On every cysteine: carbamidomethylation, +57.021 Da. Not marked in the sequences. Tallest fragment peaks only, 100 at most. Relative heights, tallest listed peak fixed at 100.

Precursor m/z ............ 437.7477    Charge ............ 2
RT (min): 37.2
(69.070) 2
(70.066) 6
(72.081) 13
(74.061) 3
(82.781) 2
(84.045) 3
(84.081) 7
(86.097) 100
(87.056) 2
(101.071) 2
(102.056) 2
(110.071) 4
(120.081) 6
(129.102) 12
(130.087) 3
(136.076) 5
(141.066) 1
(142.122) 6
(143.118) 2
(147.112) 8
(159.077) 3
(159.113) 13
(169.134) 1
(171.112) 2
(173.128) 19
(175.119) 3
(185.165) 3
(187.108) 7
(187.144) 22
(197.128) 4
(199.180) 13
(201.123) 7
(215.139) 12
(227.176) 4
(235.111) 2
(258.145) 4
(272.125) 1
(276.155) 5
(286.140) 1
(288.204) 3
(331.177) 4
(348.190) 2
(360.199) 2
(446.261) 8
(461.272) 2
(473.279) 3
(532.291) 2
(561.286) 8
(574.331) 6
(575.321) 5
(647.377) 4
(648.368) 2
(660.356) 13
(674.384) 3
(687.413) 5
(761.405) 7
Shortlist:
* ITVDGLEK (confidence 99%)
Mods: none
Error: +0.1 ppm
Share of listed intensity explained: 68%
Bond coverage: 6 of 7
Protein: Microtubule-associated protein RP/EB family member 1 (100116194, A0A7M7HB47)
Position in protein: 219-226
Species: Nasonia vitripennis
Order taken from the database: G5-L6
Explained peaks: [(147.112, "y_1"), (276.155, "y_2"), (446.261, "y_4"), (561.286, "y_5"), (660.356, "y_6"), (761.405, "y_7"), (215.139, "b_2"), (129.102, "y_1-18"), (130.087, "y_1-17"), (258.145, "y_2-18"), (197.128, "b_2-18"), (187.144, "a_2"), (143.118, "internal GL-28"), (171.112, "internal GL"), (173.128, "internal TV-28"), (201.123, "internal TV"), (272.125, "internal VDG"), (286.140, "internal DGL"), (72.081, "immonium V"), (74.061, "immonium T"), (84.045, "immonium E-18"), (84.081, "immonium K-17"), (86.097, "immonium L/I"), (102.056, "immonium E")]

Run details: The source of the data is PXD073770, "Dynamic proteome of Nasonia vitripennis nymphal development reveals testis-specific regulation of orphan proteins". Sample from Nasonia vitripennis. Proteins were subjected to digestion with trypsin. The mass spectrometer used for acquisition was Q Exactive HF.